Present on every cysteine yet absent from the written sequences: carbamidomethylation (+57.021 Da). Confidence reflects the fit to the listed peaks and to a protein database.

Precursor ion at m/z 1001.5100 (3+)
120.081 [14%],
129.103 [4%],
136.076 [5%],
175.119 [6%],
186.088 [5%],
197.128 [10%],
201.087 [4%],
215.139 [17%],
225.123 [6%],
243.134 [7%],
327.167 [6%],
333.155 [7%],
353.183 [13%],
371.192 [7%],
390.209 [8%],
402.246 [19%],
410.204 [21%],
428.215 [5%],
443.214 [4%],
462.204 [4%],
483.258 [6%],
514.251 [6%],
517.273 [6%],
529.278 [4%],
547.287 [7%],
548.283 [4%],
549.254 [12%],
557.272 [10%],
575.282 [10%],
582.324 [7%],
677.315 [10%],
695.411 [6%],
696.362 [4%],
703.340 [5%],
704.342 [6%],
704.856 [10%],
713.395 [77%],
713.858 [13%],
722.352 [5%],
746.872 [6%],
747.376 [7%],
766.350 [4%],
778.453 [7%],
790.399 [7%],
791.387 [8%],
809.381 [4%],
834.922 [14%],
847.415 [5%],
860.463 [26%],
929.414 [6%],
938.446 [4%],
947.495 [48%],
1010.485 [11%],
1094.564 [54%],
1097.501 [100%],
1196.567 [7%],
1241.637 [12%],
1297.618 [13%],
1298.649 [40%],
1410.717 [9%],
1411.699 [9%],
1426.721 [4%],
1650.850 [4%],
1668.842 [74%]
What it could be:
* THIITM[Oxidation]DLHQKEIQGFFSFPVDNLR [fairly high]
PTMs: oxidation on M6 | Chemical formula: C136H208N36O39S | Monoisotopic mass: 3001.5120 Da | Error: -1.3 ppm | Explained intensity: 56% | Bond coverage: 11 of 24 | Protein: Phosphoribosyl pyrophosphate synthase-associated protein 1 (PRPSAP1, Q14558) | Position in protein: 128-152 | Residues whose order the peaks leave open: T1-K11, E12-I13, P20-V21, N23-L24
Annotated peaks:
- 120.081: immonium F
- 175.119: y1
- 186.088: int. QG
- 197.128: int. PV
- 215.139: int. IT
- 333.155: int. QGF
- 353.183: int. EIQ-H2O
- 371.192: int. EIQ
- 402.246: y3
- 428.215: int. EIQG
- 517.273: y4
- 696.362: y6-NH3
- 704.856: y12-H2O^2+
- 713.395: y6
- 713.858: y12^2+
- 834.922: y14^2+
- 860.463: y7
- 947.495: y8
- 1094.564: y9
- 1241.637: y10
- 1298.649: y11
- 1426.721: y12
- 1668.842: y14
Likely co-fragmented peptide: EIAEAYLGYPVTNAVITVPAYFNDSQR, 3+, precursor 1001.17. Ions: b2 243.134, y3 390.209, b4 443.214, b5 514.251, b6 677.315, y6 766.350, b7 790.399, b8 847.415, y7 929.414, b9 1010.485, y9 1097.501, y10 1196.567, y11 1297.618

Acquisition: Species of origin: Homo sapiens. Tandem mass spectra were obtained by HCD.